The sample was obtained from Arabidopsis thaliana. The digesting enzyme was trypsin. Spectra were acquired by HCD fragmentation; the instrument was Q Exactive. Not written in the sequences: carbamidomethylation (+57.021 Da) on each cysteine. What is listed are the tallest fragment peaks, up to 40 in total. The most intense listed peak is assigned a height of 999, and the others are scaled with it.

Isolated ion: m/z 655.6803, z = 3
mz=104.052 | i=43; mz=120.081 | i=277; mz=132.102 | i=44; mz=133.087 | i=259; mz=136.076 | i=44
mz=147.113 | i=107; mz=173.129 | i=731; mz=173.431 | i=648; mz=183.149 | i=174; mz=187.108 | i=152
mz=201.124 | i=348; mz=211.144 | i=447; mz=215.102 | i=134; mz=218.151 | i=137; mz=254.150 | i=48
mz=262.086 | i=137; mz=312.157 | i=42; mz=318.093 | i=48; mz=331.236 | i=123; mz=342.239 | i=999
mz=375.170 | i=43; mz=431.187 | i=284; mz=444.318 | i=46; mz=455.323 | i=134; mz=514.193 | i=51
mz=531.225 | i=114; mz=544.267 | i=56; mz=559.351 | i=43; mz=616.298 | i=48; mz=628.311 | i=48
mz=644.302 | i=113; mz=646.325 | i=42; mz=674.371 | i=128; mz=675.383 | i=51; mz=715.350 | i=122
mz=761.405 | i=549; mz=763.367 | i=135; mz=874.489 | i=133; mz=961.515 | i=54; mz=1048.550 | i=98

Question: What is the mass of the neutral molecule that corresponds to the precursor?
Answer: It is 1964.019 Da, since (m/z − 1.00728) × 3 gives that value.

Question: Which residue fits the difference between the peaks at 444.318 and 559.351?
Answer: Observed 115.033, residue mass 115.027, matched to aspartate (D).

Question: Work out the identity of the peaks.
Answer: 147.11 y1, 218.15 y2, 331.24 y3, 444.32 y4, 559.35 y5, 674.37 y6, 761.41 y7, 874.49 y8, 961.52 y9, 1048.55 y10, 201.12 b2, 646.33 b6, 628.31 b6-H2O, 715.35 b7-H2O, 173.13 a2, 318.09 SDD internal, 375.17 TCI internal

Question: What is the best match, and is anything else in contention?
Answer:
1. TVTCIASLASSLSDDLLAK	0.99